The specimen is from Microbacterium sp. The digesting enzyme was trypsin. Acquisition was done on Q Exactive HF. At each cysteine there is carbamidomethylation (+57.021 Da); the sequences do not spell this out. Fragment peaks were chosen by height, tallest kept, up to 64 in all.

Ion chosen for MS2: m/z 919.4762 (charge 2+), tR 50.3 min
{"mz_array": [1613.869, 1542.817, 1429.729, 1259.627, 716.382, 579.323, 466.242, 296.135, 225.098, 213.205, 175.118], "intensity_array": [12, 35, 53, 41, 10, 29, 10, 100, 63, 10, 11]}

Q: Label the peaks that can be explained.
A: 175.12 [y1 +R], 716.38 [y6], 1429.73 [y13], 1542.82 [y14 +I], 225.10 [b2 +SH], 296.14 [b3 +A], 466.24 [b5 +IG], 579.32 [b6 +L], 1259.63 [b12]

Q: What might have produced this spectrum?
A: SHAIGLGQMNLHGYLAR
ID confidence: 99%

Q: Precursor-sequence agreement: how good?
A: Against the calculated m/z of 919.4781, the error is -2.1 ppm.

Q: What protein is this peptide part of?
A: Ribonucleoside-diphosphate reductase (nrdE2, A0A4Y3QIJ3, Microbacterium testaceum), residues 470 to 486; number of other genes with the same peptide: 5.

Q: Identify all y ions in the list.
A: y1, y6, y13 and y14.